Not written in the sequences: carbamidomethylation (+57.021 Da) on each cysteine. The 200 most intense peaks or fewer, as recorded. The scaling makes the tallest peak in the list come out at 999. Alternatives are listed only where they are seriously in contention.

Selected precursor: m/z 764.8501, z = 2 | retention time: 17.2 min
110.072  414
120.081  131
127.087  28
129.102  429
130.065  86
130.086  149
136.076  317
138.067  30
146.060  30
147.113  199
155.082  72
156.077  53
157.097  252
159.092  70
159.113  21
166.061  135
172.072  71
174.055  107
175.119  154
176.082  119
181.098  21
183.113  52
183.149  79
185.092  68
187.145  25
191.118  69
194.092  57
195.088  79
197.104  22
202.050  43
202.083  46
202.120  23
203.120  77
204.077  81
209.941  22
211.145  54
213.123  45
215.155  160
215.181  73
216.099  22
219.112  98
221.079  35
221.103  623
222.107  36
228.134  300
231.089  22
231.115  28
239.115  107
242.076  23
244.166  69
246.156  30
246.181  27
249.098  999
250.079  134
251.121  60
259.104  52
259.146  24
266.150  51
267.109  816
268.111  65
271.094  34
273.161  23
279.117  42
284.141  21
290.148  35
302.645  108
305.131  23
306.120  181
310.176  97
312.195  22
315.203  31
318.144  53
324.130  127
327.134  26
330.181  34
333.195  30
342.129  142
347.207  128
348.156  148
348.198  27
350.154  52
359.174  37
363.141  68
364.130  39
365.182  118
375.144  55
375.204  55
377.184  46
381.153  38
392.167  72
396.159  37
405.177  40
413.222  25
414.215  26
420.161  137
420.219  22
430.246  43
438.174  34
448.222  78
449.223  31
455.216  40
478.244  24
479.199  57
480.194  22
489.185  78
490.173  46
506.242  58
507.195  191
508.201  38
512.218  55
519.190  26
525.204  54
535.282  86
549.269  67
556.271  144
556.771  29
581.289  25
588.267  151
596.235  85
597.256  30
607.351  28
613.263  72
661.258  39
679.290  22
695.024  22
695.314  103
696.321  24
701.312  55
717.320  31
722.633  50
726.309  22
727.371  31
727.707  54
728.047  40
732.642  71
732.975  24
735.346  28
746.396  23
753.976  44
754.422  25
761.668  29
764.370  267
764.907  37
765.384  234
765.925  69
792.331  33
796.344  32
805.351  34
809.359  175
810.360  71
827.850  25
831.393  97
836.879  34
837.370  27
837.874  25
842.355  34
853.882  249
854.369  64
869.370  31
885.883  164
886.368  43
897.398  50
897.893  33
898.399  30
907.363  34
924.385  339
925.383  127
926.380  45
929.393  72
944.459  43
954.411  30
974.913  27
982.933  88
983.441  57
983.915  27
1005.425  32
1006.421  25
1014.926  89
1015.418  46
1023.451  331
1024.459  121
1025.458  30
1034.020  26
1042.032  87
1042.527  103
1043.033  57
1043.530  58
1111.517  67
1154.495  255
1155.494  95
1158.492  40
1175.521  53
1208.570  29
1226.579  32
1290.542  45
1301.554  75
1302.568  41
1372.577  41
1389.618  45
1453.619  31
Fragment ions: 120.08 is imm F; 129.10 is a2; 157.10 is b2; 175.12 is y1; 228.13 is b3; 246.16 is y2; 330.18 is y3-NH3; 347.21 is y3; 350.15 is int. AFM; 375.20 is b4; 405.18 is y7++; 430.25 is y4-H2O; 449.22 is int. VAFM; 506.24 is b5; 535.28 is y5; 695.31 is y6; 696.32 is y6 13C; 792.33 is y7-NH3; 809.36 is y7; 810.36 is y7 13C; 907.36 is y8-NH3; 924.39 is y8; 925.38 is y8 13C; 926.38 is y8 13C2; 1023.45 is y9; 1024.46 is y9 13C; 1025.46 is y9 13C2; 1154.50 is y10; 1155.49 is y10 13C; 1301.55 is y11; 1302.57 is y11 13C
ID: GVAFMVDNCSTTAR
P(correct): 0.99
Mods: only the fixed ones
Theoretical neutral mass: 1527.6810 Da
Error: +3.0 ppm
Share of listed intensity explained: 22%
Backbone bonds with an ion: 11 of 13
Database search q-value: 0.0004
Measured neutral mass: 1527.686 Da

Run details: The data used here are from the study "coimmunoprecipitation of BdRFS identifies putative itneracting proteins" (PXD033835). Sample origin: Brachypodium distachyon. Sample details: material: leaf; health: healthy; extract: co-immunoprecipitation eluate, in-gel trypsin digest. Proteins were digested with trypsin. Instrument used: Q Exactive HF. Fragmentation used: HCD.